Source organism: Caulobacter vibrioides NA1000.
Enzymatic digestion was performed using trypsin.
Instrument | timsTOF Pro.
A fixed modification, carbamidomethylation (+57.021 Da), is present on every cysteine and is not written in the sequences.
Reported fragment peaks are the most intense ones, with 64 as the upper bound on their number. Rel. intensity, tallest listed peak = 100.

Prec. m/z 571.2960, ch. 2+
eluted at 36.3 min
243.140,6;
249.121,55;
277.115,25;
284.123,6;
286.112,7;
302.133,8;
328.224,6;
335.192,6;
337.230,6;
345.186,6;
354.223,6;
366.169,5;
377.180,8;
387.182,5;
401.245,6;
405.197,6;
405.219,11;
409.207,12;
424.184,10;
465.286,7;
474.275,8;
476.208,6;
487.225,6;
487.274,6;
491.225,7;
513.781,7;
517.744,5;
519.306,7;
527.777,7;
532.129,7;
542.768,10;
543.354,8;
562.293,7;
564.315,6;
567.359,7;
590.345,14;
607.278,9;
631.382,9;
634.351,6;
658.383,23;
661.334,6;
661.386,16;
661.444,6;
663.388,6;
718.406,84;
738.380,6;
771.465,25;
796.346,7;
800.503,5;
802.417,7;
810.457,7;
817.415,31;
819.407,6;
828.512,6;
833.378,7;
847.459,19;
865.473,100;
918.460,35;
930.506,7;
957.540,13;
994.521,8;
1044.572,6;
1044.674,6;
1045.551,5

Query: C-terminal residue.
Lysine, i.e. K.

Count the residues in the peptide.
It contains 11 residues.

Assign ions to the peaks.
249.121 = a2+ | 277.115 = b2+ | 335.192 = y3+ | 424.184 = b3+ | 519.306 = y5+ | 562.293 = precursor-H2O++ | 590.345 = y6+ | 661.386 = y7+ | 718.406 = y8+ | 847.459 = y9-H2O+ | 865.473 = y9+ | 994.521 = y10+

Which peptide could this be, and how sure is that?
#1 FEFGAAALTSK - 0.99